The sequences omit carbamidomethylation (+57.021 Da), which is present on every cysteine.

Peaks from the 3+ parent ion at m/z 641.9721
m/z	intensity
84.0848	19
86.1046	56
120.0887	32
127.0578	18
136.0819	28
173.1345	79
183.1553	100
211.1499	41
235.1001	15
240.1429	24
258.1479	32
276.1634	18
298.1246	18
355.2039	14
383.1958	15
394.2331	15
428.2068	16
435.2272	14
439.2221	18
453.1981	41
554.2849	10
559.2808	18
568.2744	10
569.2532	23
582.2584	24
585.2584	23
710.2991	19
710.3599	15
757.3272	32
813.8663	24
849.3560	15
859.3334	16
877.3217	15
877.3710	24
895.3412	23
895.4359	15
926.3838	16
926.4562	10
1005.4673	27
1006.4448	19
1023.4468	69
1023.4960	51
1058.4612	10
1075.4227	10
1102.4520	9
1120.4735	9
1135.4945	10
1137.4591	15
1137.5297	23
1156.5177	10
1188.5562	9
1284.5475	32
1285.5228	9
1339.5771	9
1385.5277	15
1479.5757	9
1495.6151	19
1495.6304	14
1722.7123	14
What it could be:
- SLPLGGDFNPTDRDYEK (prob. 99%)
Modified residues: none
Formula: C84H126N22O30
Calculated mass: 1922.9010 Da
Mass error: -3.4 ppm
Share of listed intensity explained: 32%
Measured neutral mass: 1922.894 Da
Residues whose order the peaks leave open: S1-P3, G5-D7, T11-D12, R13-D14, E16-K17
Peak assignments: a2 (173.1345) | y2-H2O (258.1479) | y2 (276.1634) | y3 (439.2221) | y9^2+ (569.2532) | y5 (710.3599) | y13^2+ (757.3272) | y14^2+ (813.8663) | y7 (926.4562) | y8-H2O (1005.4673) | y8-NH3 (1006.4448) | y8 (1023.4960) | y9-NH3 (1120.4735) | y9 (1137.5297) | y10 (1284.5475) | y13-H2O (1495.6304)

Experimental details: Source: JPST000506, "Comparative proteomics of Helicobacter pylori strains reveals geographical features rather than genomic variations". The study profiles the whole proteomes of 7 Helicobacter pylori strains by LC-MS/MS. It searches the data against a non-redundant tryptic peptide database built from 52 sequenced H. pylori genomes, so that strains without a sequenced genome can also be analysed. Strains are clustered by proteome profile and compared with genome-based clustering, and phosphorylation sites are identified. Experimental condition: organism: Helicobacter pylori. Protein digestion was performed with trypsin.